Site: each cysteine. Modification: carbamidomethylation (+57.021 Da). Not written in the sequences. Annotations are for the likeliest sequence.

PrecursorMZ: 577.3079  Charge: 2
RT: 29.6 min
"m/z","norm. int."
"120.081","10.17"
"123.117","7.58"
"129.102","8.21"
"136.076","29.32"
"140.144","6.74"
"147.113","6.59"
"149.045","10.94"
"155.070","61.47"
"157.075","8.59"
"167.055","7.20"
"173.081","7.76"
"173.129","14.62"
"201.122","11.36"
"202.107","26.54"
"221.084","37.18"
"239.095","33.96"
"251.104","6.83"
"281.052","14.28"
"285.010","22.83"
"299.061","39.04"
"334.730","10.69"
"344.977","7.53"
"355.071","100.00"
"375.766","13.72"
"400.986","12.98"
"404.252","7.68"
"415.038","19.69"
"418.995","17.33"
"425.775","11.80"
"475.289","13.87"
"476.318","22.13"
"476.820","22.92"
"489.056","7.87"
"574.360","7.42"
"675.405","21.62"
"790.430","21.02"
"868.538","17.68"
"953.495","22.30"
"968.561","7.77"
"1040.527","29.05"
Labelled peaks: 147.11 y1, 404.25 y4, 475.29 y5, 574.36 y6, 675.41 y7, 790.43 y8, 953.50 y9, 1040.53 y10, 201.12 b2, 129.10 y1-H2O, 173.13 a2, 136.08 Imm-Y
Candidate peptides:
1) LSYDTVASVAK: firm, 99%
Formula: C51H84N12O18 | Theoretical neutral mass: 1152.6027 Da | Error: -1.2 ppm | Explained intensity: 25% | Neutral mass: 1152.601 Da | Order not shown by the fragments: S8-A10

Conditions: The protein sample was treated with trypsin for digestion. Fragment spectra were generated by HCD and measured on LTQ Orbitrap Elite.